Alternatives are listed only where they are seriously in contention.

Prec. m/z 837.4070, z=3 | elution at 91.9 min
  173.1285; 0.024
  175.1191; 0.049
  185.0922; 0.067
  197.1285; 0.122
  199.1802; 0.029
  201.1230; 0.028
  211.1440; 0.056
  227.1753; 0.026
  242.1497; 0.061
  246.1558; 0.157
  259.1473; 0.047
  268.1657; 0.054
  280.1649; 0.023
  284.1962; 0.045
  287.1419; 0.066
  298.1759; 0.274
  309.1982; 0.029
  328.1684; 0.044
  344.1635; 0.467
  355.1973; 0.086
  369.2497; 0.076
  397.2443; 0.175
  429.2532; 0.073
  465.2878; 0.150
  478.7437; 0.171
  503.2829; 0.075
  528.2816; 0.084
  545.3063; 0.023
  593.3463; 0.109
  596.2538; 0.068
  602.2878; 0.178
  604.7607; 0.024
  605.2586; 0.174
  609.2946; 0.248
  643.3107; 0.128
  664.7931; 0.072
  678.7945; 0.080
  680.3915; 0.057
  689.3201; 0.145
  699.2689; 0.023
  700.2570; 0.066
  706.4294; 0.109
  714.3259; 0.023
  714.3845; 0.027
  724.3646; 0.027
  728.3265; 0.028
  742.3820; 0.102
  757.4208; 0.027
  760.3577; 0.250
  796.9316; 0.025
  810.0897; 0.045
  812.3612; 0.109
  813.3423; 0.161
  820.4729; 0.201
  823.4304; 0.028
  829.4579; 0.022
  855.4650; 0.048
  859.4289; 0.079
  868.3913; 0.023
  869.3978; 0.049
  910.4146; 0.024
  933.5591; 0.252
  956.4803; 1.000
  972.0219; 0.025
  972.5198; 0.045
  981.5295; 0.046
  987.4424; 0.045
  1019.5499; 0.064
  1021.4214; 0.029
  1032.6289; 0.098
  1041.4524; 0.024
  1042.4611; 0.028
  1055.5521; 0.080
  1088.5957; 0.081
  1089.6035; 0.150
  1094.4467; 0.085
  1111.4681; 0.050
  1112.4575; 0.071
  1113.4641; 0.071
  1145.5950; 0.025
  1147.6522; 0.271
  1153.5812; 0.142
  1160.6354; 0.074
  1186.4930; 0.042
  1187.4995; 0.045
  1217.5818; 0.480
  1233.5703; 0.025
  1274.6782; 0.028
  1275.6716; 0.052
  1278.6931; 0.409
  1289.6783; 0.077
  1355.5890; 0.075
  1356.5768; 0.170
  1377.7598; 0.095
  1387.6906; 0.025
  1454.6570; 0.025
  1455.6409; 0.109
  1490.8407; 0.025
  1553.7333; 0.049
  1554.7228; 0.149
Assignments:
175.12 → y1
246.16 → y2
602.29 → y6
689.32 → y7
760.36 → y8
859.43 → y9
956.48 → y10
478.74 → y10^2+
1055.55 → y11
528.28 → y11^2+
700.26 → b5
813.34 → b6
910.41 → b7
1112.46 → b9
605.26 → b10^2+
1356.58 → b11
678.79 → b11^2+
1455.64 → b12
728.33 → b12^2+
1554.72 → b13
1094.45 → b9-18
596.25 → b10-18^2+
268.17 → int PVA
355.20 → int PVAS
643.31 → int PDSPFV
1113.46 → b9 isotope
Suggested sequence: (+43.01)-FNEEHIPDSPFVVPVASPSGDAR (secure)
Mods: carbamylation on the N-terminus
Calculated mass: 2509.1874 Da
Precursor error: +4.7 ppm
Share of listed intensity explained: 37%
From protein: Filamin-A (FLNA, P21333)
Location: 2311-2333
Organism: Homo sapiens
Order taken from the database: F1-H5, D8-S9, P18-D21

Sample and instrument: The sample originates from Homo sapiens. Experimental condition: strain: A549; material: cells; treatment: TNF-alpha; extract: FLAG-TNF receptor complex pull-down, in-gel digestion; method: SILAC labelling; fraction: 1. Digestion: trypsin. Spectra were acquired by HCD fragmentation.